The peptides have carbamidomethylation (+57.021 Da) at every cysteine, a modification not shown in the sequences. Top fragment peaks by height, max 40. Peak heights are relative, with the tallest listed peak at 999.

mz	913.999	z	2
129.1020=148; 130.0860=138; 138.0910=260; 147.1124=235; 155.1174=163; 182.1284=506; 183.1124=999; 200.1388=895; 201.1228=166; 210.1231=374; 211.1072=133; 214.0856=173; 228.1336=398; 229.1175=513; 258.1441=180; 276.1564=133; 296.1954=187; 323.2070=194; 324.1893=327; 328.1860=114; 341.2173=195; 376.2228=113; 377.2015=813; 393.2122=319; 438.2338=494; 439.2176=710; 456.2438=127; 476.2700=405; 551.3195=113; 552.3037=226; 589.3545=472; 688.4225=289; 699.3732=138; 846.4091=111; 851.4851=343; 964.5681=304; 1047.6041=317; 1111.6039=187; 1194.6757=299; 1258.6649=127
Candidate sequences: {"QVLDLFM[Oxidation]LYVLVTEK": "99%"}
Chemical formula: C86H139N17O24S | Intensity explained: 87% | From protein: AT-rich interactive domain-containing protein 3A (ARID3A, Q99856) | Location: 268-282 | Taxon: Homo sapiens | Observed mass: 1825.983 Da
Ions assigned: 129.1020 (y1-H2O) | 130.0860 (y1-NH3) | 147.1124 (y1) | 183.1124 (int. VT-H2O) | 200.1388 (a2) | 201.1228 (int. VT) | 210.1231 (b2-H2O) | 211.1072 (b2-NH3) | 228.1336 (b2) | 229.1175 (int. LD) | 258.1441 (y2-H2O) | 276.1564 (y2) | 323.2070 (b3-H2O) | 324.1893 (b3-NH3) | 328.1860 (int. VLD) | 341.2173 (b3) | 376.2228 (int. LYV) | 377.2015 (y3) | 438.2338 (b4-H2O) | 439.2176 (b4-NH3) | 456.2438 (b4) | 476.2700 (y4) | 551.3195 (b5-H2O) | 552.3037 (b5-NH3) | 589.3545 (y5) | 688.4225 (y6) | 699.3732 (b6-NH3) | 846.4091 (b7-NH3) | 851.4851 (y7) | 964.5681 (y8) | 1047.6041 (y9-CH4SO) | 1111.6039 (y9) | 1194.6757 (y10-CH4SO) | 1258.6649 (y10)

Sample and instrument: Source species: Homo sapiens. The protease used was trypsin. Method used for fragmentation: HCD.